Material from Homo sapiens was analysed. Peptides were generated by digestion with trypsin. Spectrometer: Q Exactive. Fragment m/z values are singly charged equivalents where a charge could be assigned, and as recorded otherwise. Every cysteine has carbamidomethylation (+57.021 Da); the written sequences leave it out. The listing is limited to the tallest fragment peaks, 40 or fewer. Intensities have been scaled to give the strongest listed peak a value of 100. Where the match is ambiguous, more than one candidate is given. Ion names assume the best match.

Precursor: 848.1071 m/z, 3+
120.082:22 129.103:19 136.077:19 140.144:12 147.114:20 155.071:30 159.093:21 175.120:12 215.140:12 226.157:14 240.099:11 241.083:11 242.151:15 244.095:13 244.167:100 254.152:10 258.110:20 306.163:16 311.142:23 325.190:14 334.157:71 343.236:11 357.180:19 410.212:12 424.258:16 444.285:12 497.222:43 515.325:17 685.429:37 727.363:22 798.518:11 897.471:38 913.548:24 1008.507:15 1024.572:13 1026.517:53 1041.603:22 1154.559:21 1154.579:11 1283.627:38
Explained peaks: -
Sequences that fit: none found
Precursor neutral mass: 2541.299 Da